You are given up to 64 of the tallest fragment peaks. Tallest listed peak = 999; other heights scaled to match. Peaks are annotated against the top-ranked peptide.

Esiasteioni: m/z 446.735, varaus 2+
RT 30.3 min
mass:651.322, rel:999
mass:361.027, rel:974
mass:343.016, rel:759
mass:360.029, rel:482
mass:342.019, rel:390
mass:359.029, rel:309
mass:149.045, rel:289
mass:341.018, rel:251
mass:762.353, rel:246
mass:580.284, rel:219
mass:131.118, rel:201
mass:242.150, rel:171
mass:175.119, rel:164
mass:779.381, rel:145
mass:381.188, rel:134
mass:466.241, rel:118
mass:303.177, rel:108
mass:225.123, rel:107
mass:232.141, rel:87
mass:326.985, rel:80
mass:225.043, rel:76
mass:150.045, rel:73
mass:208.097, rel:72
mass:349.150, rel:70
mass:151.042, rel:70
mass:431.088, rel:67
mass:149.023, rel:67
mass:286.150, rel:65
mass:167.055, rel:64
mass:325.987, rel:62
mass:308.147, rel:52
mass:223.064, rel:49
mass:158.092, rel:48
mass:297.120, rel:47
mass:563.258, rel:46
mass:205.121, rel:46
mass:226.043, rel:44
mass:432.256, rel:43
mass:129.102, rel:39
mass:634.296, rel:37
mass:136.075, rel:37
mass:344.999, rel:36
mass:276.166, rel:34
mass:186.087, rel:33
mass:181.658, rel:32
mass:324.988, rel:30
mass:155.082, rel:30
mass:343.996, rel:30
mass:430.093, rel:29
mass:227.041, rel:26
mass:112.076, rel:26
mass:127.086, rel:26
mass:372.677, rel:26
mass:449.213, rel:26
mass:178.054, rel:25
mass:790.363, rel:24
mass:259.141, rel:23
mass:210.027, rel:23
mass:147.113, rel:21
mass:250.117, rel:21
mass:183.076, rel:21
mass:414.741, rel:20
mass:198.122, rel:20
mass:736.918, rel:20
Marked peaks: 651.32 -> y6, 762.35 -> y7-NH3, 580.28 -> y5, 242.15 -> b2, 175.12 -> y1, 779.38 -> y7, 466.24 -> y4, 303.18 -> y3, 225.12 -> b2-NH3, 232.14 -> y2, 349.15 -> internal ANY, 286.15 -> y3-NH3, 158.09 -> y1-NH3, 563.26 -> y5-NH3, 634.30 -> y6-NH3, 136.08 -> imm Y, 449.21 -> y4-NH3
Plausible peptides:
- LQANYAGR	good
Mods: none; Calculated monoisotopic mass: 891.4563 Da; Explained intensity: 34%; Cleavages seen: 7 of 7; Neutral mass: 891.455 Da

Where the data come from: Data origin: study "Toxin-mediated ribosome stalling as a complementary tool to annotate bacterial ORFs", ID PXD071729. The specimen is from Mycobacterium tuberculosis H37Rv. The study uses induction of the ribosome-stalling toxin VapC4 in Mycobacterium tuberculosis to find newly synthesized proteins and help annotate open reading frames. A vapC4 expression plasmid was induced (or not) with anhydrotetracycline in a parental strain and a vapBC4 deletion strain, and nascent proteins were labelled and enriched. For digestion, trypsin was used. Data were collected on Orbitrap Eclipse.